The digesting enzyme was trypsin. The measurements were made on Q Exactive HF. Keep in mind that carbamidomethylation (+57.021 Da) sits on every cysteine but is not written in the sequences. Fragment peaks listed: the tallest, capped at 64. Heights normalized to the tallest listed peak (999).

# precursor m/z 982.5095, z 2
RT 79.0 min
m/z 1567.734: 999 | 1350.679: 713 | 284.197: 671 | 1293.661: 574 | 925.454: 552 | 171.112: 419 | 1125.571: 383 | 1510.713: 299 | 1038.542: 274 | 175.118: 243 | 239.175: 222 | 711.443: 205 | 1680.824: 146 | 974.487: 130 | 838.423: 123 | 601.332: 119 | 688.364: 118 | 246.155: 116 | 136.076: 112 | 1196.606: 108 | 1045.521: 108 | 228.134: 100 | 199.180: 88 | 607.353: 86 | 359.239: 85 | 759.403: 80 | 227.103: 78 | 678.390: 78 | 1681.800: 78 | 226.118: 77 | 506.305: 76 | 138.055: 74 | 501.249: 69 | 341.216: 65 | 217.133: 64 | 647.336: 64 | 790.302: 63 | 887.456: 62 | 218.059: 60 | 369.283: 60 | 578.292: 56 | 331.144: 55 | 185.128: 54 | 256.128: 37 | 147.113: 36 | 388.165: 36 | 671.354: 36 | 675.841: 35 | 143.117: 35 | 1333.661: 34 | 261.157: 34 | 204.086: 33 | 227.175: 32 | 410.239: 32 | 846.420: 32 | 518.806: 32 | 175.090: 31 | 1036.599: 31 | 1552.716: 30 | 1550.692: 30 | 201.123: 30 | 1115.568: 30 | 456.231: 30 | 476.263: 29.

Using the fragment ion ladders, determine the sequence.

Precursor at m/z 982.5095 and 2+, hence neutral mass 1963.004 Da.

The y ladder begins at 19.018 (water plus a proton) and is read from the C-terminus:
y1 175.118: +156.100 = R
y2 246.155: +71.037 = A
y3 359.239: +113.084 = L/I
y4 506.305: +147.066 = F
y5 607.353: +101.048 = T
y6 678.390: +71.037 = A
y7 838.423: +160.033 = C(+57.02)
y8 925.454: +87.031 = S
y9 1038.542: +113.088 = L/I
y10 1125.571: +87.029 = S
y11 1196.606: +71.035 = A
y12 1293.661: +97.055 = P
y13 1350.679: +57.018 = G
y14 1510.713: +160.034 = C(+57.02)
y15 1567.734: +57.021 = G
y16 1680.824: +113.090 = L/I
Step from the last y ion to MH+: 283.19 = an unassigned stretch

For the b series, read from the N-terminus and start from a proton (1.007):
b2 171.112: +170.105 = a gap that could be A + V, or G + L/I
b3 284.197: +113.085 = L/I
b ion 671.354: +387.157 = an unassigned stretch

These singly charged ions give only part of the sequence: [170.105]LLGCGPASLSCATFLAR. L stands for leucine or isoleucine, which have the same mass.

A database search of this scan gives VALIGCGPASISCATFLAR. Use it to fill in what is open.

VA weighs 170.106, for the gap of 170.105.
Its calculated mass is 1963.002 Da, and the precursor gives 1963.004.

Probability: 0.99
Annotation:
| m/z | ion |
|---|---|
| 175.12 | y1 |
| 246.16 | y2 |
| 359.24 | y3 |
| 506.31 | y4 |
| 607.35 | y5 |
| 678.39 | y6 |
| 838.42 | y7 |
| 925.45 | y8 |
| 1038.54 | y9 |
| 1125.57 | y10 |
| 1196.61 | y11 |
| 1293.66 | y12 |
| 647.34 | y12^2 |
| 1350.68 | y13 |
| 675.84 | y13^2 |
| 1510.71 | y14 |
| 1567.73 | y15 |
| 1680.82 | y16 |
| 171.11 | b2 |
| 284.20 | b3 |
| 671.35 | b7 |
| 1333.66 | y13-NH3 |
| 143.12 | a2 |
| 185.13 | internal-AL |
| 199.18 | internal-LI-CO |
| 201.12 | internal-SI |
| 218.06 | internal-GC |
| 226.12 | internal-GPA |
| 227.18 | internal-LI |
| 256.13 | internal-PAS |
| 261.16 | internal-FL |
| 331.14 | internal-IGC |
| 388.17 | internal-IGCG |